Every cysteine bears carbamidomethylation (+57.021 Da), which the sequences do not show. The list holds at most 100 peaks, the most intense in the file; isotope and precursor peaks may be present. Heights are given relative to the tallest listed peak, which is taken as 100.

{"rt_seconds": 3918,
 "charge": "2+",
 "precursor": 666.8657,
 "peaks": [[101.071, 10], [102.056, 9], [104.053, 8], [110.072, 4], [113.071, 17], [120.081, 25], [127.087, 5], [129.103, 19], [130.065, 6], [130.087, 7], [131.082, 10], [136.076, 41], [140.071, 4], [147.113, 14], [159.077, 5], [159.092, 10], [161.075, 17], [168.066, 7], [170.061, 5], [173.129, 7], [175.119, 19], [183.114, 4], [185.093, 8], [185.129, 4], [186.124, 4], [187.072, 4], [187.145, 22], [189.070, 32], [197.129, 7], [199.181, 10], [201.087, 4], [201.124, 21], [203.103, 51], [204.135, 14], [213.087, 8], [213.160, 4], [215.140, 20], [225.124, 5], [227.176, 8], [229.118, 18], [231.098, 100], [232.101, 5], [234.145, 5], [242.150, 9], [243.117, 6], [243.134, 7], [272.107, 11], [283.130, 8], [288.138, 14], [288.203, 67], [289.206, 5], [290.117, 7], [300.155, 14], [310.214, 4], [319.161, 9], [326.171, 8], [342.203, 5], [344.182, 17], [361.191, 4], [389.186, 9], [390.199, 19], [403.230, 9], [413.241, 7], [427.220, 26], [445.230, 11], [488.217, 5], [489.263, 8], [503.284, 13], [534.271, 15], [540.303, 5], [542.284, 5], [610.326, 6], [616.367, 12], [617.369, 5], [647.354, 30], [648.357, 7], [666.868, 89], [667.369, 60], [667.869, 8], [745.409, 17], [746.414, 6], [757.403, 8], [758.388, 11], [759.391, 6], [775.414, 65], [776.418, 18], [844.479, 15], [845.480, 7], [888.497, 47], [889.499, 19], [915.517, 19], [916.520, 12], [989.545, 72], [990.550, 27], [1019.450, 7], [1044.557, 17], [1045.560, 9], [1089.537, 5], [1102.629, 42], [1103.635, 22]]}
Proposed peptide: TELTIQIMDLR
Certainty: 0.99
Modified residues: none
Precursor error: +3.7 ppm
Cleavages seen: 9 of 10
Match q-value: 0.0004
Protein match: Major antigen-like (LOC116302482, A0A6P8ILJ0)
Residues: 2993-3003
Precursor neutral mass: 1331.717 Da
Peaks accounted for: 175.12 y1, 288.20 y2, 403.23 y3, 534.27 y4, 647.35 y5, 775.41 y6, 888.50 y7, 989.55 y8, 1102.63 y9, 231.10 b2, 344.18 b3, 445.23 b4, 757.40 y6-H2O, 758.39 y6-NH3, 213.09 b2-H2O, 326.17 b3-H2O, 427.22 b4-H2O, 540.30 b5-H2O, 203.10 a2, 666.87 p 2+, 187.15 int. LT-CO, 197.13 int. LT-H2O, 201.12 int. DL-CO, 215.14 int. LT, 225.12 int. EL-H2O, 229.12 int. DL, 242.15 int. IQ, 243.13 int. EL, 488.22 int. QIMD, 101.07 Imm-Q, 102.06 Imm-E, 104.05 Imm-M, 232.10 b2 13C, 289.21 y2 13C, 648.36 y5 13C, 667.37 p 2+ 13C, 667.87 p 2+ 13C2, 759.39 y6-NH3 13C, 776.42 y6 13C, 889.50 y7 13C, 990.55 y8 13C, 1103.64 y9 13C

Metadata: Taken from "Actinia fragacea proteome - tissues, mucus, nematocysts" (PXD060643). The biological source of the sample is Actinia fragacea. Sample conditions: extract: SDT buffer protein extract, trypsin digest. The peptides come from proteins digested with trypsin. Fragment spectra were generated by HCD and measured on Q Exactive HF.